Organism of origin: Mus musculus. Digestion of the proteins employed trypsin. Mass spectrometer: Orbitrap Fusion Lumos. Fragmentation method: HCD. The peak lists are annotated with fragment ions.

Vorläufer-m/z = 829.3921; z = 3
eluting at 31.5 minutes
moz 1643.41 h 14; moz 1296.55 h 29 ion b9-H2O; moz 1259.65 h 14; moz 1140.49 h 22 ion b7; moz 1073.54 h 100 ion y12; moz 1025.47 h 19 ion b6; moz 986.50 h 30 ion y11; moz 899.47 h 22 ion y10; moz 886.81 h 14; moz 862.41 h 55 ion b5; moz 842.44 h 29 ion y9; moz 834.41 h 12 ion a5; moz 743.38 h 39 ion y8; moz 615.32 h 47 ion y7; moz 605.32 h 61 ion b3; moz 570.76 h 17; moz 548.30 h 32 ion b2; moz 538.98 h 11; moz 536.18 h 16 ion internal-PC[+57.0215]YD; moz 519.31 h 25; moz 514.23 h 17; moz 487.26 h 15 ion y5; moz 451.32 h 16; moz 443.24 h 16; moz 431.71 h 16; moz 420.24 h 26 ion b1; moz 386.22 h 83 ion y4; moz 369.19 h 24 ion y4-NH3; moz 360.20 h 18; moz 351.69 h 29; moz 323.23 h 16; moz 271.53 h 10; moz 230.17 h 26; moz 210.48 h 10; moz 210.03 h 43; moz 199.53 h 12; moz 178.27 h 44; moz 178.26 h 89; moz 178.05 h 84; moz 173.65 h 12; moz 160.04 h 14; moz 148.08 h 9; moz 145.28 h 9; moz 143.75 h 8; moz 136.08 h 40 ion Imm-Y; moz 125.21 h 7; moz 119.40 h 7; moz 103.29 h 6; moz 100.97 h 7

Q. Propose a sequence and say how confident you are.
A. [+304.2071]-DQGPC[+57.0215]YDSSVSSGVQGATPGGR - 0.99